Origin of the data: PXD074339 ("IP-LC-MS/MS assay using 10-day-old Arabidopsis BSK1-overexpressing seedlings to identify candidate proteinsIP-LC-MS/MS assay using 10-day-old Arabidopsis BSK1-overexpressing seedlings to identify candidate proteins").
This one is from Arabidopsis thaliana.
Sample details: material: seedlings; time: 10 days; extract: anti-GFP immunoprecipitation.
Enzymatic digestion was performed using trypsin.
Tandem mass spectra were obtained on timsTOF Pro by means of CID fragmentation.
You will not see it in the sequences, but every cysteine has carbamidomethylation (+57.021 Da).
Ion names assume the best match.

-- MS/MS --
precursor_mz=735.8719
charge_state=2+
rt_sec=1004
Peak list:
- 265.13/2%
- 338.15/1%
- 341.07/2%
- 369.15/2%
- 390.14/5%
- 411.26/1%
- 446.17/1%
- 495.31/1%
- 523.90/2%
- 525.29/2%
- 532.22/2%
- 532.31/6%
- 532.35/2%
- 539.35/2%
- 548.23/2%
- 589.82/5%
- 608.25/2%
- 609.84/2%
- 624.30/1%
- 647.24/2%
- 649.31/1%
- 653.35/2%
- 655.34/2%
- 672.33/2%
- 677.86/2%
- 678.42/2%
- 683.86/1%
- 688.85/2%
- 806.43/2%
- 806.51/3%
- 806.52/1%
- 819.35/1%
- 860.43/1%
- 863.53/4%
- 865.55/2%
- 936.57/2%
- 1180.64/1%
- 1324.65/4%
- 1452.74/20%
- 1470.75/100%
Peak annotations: 539.35 y4 | 806.51 y7 | 863.53 y8 | 532.31 y10 2+ | 589.82 y11 2+ | 1324.65 b12 | 390.14 b3-H2O | 647.24 b6-H2O | 265.13 a2 | 1470.75 precursor
First choice: EYDEAGPGIVHRK (prob. 0.90)
Mods: none | Theoretical neutral mass: 1469.7263 Da | Precursor error: +2.0 ppm | Explained intensity: 66% | Bond coverage: 6 of 12 | Observed mass: 1469.729 Da | Specificity: one end was not made by the enzyme | Order not shown by the fragments: E1-Y2, E4-A5, P7-I9, V10-R12